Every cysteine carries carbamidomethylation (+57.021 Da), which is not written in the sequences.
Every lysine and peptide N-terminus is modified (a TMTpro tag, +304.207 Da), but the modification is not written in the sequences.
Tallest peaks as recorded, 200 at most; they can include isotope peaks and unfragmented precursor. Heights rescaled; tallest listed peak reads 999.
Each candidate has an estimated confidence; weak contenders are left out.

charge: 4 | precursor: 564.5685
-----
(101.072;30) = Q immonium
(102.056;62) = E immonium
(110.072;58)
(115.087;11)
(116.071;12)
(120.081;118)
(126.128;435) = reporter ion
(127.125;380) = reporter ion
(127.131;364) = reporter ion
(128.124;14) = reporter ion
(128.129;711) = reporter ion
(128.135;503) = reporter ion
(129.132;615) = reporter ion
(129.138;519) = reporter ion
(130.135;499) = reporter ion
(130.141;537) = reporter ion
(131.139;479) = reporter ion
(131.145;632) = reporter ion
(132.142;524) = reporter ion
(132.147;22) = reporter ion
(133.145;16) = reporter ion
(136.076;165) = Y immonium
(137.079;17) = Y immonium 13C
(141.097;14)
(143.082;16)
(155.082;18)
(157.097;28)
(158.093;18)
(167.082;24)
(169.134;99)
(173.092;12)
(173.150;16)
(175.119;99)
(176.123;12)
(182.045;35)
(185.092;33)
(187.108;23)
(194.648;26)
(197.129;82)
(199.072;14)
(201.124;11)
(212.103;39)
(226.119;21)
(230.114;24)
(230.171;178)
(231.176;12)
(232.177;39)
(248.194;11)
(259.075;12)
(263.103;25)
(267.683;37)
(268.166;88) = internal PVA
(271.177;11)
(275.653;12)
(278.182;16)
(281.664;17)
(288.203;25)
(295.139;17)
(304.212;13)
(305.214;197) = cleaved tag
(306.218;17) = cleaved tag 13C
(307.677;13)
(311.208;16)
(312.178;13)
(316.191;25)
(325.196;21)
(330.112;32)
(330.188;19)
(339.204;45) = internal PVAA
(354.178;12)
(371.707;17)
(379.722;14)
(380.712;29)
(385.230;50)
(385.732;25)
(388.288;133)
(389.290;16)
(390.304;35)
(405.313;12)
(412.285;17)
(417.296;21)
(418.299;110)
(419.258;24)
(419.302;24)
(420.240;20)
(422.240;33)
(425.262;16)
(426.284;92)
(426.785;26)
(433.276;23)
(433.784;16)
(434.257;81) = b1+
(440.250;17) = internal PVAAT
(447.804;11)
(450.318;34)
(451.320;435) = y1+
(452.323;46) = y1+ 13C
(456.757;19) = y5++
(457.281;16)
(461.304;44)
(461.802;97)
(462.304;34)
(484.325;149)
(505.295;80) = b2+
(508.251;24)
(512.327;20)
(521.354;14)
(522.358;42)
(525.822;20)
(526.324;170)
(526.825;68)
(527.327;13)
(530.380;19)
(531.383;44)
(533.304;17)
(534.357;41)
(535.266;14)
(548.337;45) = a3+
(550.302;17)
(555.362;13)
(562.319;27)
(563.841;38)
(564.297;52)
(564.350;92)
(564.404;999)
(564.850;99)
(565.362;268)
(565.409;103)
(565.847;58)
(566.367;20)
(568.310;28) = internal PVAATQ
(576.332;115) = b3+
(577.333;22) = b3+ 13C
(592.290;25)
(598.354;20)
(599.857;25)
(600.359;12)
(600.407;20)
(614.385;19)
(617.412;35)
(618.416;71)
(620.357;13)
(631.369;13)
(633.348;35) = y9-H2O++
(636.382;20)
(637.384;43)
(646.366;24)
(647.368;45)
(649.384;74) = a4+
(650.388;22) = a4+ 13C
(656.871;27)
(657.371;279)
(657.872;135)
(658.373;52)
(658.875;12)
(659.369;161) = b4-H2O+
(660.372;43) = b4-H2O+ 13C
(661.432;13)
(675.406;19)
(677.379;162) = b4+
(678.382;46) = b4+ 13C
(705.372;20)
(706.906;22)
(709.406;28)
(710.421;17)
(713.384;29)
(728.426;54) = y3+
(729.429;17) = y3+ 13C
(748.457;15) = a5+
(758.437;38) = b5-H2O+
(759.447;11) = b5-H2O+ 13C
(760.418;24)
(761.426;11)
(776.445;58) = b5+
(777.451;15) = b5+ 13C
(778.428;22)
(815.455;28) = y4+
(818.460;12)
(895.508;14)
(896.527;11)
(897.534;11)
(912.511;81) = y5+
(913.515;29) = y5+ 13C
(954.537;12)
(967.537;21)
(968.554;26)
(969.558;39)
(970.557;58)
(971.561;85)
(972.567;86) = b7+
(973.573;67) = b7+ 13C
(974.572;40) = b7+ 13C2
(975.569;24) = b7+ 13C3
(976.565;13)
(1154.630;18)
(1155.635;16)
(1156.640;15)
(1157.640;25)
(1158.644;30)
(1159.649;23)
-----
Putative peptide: EAATVPVAATQPSYNK 99%
Bond coverage: 10 of 15
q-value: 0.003
Neutral mass: 2254.245 Da
Stretches of unproven order: P6-V7, A8-Q11, Y14-N15

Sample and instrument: Species sampled: Arabidopsis thaliana. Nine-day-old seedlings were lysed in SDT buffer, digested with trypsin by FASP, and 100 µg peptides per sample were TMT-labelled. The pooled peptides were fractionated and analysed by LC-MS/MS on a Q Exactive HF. Sample details: material: seedlings; medium: MS solid medium. Digestion protease: trypsin. The fragmentation method was HCD, and the measurements were made on Q Exactive HF.